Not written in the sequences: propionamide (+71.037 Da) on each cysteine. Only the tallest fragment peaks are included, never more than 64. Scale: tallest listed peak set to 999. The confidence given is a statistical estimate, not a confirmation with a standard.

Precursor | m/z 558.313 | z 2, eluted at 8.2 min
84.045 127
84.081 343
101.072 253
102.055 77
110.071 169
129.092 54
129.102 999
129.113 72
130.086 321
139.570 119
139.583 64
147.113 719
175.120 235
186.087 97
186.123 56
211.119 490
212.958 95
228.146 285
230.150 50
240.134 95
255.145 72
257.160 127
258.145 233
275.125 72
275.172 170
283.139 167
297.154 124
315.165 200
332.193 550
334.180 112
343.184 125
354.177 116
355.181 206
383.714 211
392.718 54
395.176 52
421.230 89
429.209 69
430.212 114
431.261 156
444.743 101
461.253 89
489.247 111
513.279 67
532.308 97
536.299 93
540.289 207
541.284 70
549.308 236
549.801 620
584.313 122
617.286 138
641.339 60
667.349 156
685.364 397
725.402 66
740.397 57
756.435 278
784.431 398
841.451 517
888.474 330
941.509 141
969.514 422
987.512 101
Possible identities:
* KETTQPRQK (60%)
* PAARSTKEGAK (5%)
More than one sequence is compatible with the scan.
Peak annotations for the leading candidate: 129.102: y1-H2O, 147.113: y1, 549.801: prec-NH3(2+), 841.451: b7, 969.514: b8, 84.081: imm K-NH3, 130.086: y1-NH3, 101.072: imm Q, 549.308: prec-H2O(2+), 258.145: b2, 275.172: y2, 667.349: b6-H2O, 84.045: imm E-H2O, 257.160: y2-H2O, 343.184: b6(2+), 334.180: b6-H2O(2+), 987.512: y8, 240.134: b2-H2O, 421.230: b7(2+), 102.055: imm E, 129.113: imm R, 740.397: y6-NH3, 230.150: a2

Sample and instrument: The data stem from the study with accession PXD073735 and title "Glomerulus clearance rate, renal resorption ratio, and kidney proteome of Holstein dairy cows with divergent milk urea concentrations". Species of origin: Bos taurus. Conditions of this sample: strain: German Holstein; material: kidney cortex and medulla; medium: total mixed ration, 15% crude protein. The enzyme used for digestion was trypsin. The spectra were recorded on Q Exactive HF.